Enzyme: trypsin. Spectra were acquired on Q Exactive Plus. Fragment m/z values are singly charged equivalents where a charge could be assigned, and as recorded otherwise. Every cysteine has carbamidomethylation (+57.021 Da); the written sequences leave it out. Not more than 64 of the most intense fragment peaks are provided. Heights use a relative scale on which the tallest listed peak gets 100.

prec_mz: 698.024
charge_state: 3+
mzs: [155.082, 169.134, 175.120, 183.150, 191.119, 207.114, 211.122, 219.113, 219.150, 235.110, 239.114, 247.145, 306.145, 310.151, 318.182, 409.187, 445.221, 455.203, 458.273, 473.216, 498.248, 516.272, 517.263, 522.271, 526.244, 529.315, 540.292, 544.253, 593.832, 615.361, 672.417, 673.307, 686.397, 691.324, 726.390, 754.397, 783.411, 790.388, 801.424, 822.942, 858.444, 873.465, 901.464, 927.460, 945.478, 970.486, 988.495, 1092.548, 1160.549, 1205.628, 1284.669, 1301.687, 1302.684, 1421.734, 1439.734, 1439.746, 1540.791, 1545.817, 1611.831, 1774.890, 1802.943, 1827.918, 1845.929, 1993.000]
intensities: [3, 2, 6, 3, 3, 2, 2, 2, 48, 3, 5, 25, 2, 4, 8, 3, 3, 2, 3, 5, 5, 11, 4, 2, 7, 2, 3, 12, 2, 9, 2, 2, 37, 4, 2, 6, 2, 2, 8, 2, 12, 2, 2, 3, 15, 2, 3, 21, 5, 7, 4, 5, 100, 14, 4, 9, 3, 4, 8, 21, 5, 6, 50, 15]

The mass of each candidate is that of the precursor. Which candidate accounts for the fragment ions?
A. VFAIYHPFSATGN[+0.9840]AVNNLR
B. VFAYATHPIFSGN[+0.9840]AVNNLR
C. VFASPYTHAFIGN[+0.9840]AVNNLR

Pick B, VFAYATHPIFSGN[+0.9840]AVNNLR.

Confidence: 99%
Ions assigned: 1302.684 is y12, 1845.929 is y17, 219.150 is a2, 686.397 is y6, 247.145 is b2, 1092.548 is y10, 1774.890 is y16, 945.478 is y9, 1993.000 is y18, 1421.734 is y13-H2O, 858.444 is y8, 615.361 is y5, 801.424 is y7, 318.182 is b3, 1611.831 is y15, 1205.628 is y11, 175.120 is y1, 1827.918 is y17-H2O, 239.114 is internal TH, 473.216 is internal YATH, 310.151 is internal ATH, 1284.669 is y12-H2O, 1439.734 is y13, 1540.791 is y14, 191.119 is internal FA-CO, 235.110 is internal AY, 927.460 is y9-H2O, 988.495 is y18-NH3++, 207.114 is internal AY-CO, 219.113 is internal FA, 306.145 is internal AYA, 790.388 is b7